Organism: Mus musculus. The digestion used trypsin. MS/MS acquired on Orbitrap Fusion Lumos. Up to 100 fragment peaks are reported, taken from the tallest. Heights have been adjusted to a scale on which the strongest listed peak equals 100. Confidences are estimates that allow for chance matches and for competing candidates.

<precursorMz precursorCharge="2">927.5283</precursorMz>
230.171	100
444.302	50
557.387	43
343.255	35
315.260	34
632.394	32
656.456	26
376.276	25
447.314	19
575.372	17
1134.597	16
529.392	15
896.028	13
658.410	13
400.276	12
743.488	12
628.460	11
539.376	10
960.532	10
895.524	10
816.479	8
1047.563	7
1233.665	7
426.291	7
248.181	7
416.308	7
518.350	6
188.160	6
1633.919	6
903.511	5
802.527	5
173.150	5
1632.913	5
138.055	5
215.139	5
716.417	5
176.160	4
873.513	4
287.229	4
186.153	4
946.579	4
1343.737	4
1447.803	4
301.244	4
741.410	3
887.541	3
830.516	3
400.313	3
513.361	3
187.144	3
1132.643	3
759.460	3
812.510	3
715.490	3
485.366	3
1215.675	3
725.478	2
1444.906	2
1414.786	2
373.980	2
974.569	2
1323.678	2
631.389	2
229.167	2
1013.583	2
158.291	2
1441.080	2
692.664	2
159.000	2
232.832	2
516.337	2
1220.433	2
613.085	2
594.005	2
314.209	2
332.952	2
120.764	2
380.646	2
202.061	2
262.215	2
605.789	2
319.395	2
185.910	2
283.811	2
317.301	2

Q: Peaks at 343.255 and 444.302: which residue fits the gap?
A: They sit 101.047 apart, and that matches threonine (T) (residue mass 101.048).

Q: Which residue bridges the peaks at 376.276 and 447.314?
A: The match is alanine (A): gap 71.038, residue mass 71.037.

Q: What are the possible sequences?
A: (tmt)-ITLVSSGSGTM(ox)GAAK(tmt)
Estimated confidence: 99%

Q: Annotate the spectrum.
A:
230.171 → intact tag
444.302 → b2
557.387 → b3
343.255 → b1
315.260 → a1
656.456 → b4
376.276 → y1
447.314 → y2
575.372 → y4
1134.597 → y11-CH4SO
529.392 → a3
896.028 → precursor-CH4SO++ isotope
658.410 → y5-CH4SO
743.488 → b5
628.460 → a4
539.376 → b3-H2O
960.532 → y9-CH4SO
895.524 → precursor-CH4SO++
816.479 → y7-CH4SO
1047.563 → y10-CH4SO
1233.665 → y12-CH4SO
426.291 → b2-H2O
416.308 → a2
518.350 → y3
903.511 → y8-CH4SO
802.527 → a6
215.139 → TL internal
946.579 → a8
1343.737 → b13-CH4SO
1447.803 → y14-CH4SO
887.541 → b7
830.516 → b6
187.144 → TL-CO internal
1132.643 → b10
759.460 → y6-CH4SO
812.510 → b6-H2O
715.490 → a5
1215.675 → b11-CH4SO
725.478 → b5-H2O
974.569 → b8
1013.583 → b9-H2O
314.209 → TLV internal